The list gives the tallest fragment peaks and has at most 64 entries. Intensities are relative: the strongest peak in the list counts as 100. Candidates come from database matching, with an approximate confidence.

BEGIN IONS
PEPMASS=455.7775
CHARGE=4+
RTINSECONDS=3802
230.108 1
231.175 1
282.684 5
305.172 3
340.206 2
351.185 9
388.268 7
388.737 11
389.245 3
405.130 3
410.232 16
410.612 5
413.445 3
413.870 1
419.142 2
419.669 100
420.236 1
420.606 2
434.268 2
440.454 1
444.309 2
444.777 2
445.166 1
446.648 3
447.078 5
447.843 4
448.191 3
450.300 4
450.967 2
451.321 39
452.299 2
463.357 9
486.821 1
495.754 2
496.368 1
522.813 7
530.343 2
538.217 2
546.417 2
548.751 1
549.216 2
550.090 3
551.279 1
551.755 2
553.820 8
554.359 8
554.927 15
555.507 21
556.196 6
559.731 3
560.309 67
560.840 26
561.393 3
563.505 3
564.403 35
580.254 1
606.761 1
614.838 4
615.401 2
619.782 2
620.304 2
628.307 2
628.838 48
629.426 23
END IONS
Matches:
  (+304.21)-RISDLTEHLK(+304.21) | 0.90
PTMs: a TMTpro tag on the N-terminus and a TMTpro tag on K10 | Calculated monoisotopic mass: 1819.0813 Da | Precursor error: -0.2 ppm | Explained intensity: 38% | Bonds covered: 4 of 9 | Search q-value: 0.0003 | Taxon: Streptomyces formicae | Residues the ladder does not order: R1-D4, L5-E7
What each peak is:
- y1, 451.321
- y2, 564.403
- y6^2, 522.813
- b4^2, 388.737
- b7^2, 560.309
- b8^2, 628.838
- y8-H2O^2, 614.838
- a2, 546.417
- b4^2+i, 389.245

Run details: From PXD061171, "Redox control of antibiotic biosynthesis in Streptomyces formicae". The sample material stems from Streptomyces formicae. Experimental condition: material: whole-cell biomass; medium: SFM agar; time: 5 days growth. The sample was digested using trypsin. Run on Orbitrap Eclipse, fragmented with CID.